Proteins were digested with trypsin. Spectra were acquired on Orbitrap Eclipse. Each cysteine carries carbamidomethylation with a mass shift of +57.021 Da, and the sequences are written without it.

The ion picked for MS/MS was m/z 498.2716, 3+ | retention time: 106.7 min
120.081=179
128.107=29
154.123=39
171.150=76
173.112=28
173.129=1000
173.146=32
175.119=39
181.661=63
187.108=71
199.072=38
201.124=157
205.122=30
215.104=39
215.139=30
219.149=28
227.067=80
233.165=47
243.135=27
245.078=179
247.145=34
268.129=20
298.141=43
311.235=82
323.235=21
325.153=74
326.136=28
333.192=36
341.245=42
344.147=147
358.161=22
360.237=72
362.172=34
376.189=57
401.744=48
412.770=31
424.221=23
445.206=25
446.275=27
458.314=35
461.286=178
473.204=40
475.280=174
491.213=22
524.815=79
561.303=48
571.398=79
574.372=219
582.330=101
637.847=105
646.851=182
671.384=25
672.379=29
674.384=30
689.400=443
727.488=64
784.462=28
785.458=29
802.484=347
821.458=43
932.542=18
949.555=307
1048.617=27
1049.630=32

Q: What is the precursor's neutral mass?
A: The value is 1491.793 Da, the product of (m/z − 1.00728) and 3.

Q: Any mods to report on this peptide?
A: No modifications to list.

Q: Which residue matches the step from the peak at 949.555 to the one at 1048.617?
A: The step is 99.062; valine (V) has residue mass 99.068 and matches it.

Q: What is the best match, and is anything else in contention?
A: SLEDVFLDLTGRK (near certain, 99%)

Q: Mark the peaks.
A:
120.08 → imm F
173.13 → a2+
187.11 → internal-DV-CO
201.12 → b2+
215.10 → internal-DV
215.14 → internal-LT
219.15 → internal-VF-CO
227.07 → internal-ED-H2O
243.14 → internal-LE
245.08 → internal-ED
247.15 → internal-VF
326.14 → internal-EDV-H2O
344.15 → internal-EDV
358.16 → internal-LED
360.24 → y3+
362.17 → internal-DVF
376.19 → internal-FLD
401.74 → y7++
461.29 → y4+
475.28 → y8++
524.82 → y9++
574.37 → y5+
582.33 → y10++
637.85 → y11-H2O++
646.85 → y11++
671.38 → y6-H2O+
672.38 → y6-NH3+
689.40 → y6+
785.46 → y7-NH3+
802.48 → y7+
949.56 → y8+
1048.62 → y9+
1049.63 → y9+ 13C

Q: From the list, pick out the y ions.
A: y3, y4, y5, y6, y7, y8, y9, y10 and y11.

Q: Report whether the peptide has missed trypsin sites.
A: 1 (after R12).

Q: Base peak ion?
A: The annotation at m/z 173.129 is a2+, which stands for the first 2 residues (SL), charge 1+, minus CO.

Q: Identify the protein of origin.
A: Probable unidentified antibiotic-transport ATP-binding protein ABC transporter (Rv1458c, O53149), residues 298 to 310.